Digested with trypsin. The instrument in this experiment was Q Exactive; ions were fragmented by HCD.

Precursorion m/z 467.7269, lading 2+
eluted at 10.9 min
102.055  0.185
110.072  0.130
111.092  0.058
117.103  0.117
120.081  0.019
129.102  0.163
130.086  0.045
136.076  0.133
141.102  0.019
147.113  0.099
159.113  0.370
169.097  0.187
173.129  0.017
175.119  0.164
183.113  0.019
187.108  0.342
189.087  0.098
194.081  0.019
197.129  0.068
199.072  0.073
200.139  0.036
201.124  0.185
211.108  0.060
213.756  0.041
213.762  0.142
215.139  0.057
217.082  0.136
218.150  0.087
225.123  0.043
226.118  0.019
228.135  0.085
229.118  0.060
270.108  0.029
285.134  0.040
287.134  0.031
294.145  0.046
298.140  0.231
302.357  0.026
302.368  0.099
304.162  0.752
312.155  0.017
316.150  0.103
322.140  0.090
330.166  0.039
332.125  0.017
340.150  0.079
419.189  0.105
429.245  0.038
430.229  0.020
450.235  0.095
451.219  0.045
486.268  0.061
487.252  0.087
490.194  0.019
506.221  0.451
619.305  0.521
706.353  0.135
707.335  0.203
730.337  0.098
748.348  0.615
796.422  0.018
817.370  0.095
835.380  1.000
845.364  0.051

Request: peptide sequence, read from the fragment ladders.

Precursor: m/z 467.7269; charge: 2+; neutral mass: 933.439 Da.

y ions in order from the C-terminus, measured from water plus a proton (19.018):
y1 175.119: +156.101 = R
y2 304.162: +129.043 = E
y3 419.189: +115.027 = D
y4 506.221: +87.032 = S
y5 619.305: +113.084 = L/I
y6 748.348: +129.043 = E
y7 835.380: +87.032 = S
From the last y ion to the intact peptide (MH+): 99.07 = V

b series, read from the N-terminus, starting from a proton (1.007):
b2 187.108: +186.101 = a gap that could be S + V
b3 316.150: +129.042 = E

Answer: the peptide is VSELSDER, with calculated mass 933.440 Da. Caveat: nothing in these steps tells L from I.

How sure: high, 99%
Annotated peaks:
| m/z | ion |
|---|---|
| 175.119 | y1 |
| 304.162 | y2 |
| 419.189 | y3 |
| 506.221 | y4 |
| 619.305 | y5 |
| 748.348 | y6 |
| 835.380 | y7 |
| 187.108 | b2 |
| 316.150 | b3 |
| 287.134 | y2-NH3 |
| 730.337 | y6-H2O |
| 817.370 | y7-H2O |
| 169.097 | b2-H2O |
| 298.140 | b3-H2O |
| 159.113 | a2 |
| 173.129 | LS-CO internal |
| 183.113 | LS-H2O internal |
| 189.087 | SE-CO internal |
| 199.072 | SE-H2O internal |
| 201.124 | LS internal |
| 217.082 | SE internal |
| 312.155 | SEL-H2O internal |
| 330.166 | SEL internal |
| 102.055 | immonium E |